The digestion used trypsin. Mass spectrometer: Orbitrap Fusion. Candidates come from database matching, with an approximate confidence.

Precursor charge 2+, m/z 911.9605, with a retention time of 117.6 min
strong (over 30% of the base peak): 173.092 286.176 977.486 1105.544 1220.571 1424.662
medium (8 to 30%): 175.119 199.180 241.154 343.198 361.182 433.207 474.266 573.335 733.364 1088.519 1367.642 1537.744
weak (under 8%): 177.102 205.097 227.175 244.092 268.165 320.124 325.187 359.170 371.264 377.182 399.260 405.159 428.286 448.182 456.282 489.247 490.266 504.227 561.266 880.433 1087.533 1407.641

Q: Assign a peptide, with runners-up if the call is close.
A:
1. TAIIGFDQPFC[Carbamidomethyl]VIGER - 99%

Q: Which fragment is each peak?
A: {"977.486": "y8+", "1424.662": "y12+", "286.176": "b3+", "173.092": "b2+", "1105.544": "y9+", "1220.571": "y10+", "361.182": "y3+", "1537.744": "y13+", "1367.642": "y11+", "1088.519": "y9-NH3+", "474.266": "y4+", "175.119": "y1+", "733.364": "y6+", "199.180": "internal II-CO", "433.207": "internal IGFD", "573.335": "y5+", "880.433": "y7+", "320.124": "internal GFD", "405.159": "internal PFC[Carbamidomethyl]", "205.097": "internal GF", "399.260": "b4+", "244.092": "internal DQ", "227.175": "internal II", "504.227": "internal PFC[Carbamidomethyl]V", "1407.641": "y12-NH3+", "177.102": "internal GF-CO", "1087.533": "y9-H2O+", "268.165": "b3-H2O+", "428.286": "a5+", "371.264": "a4+", "448.182": "internal GFDQ", "456.282": "b5+", "489.247": "y8++"}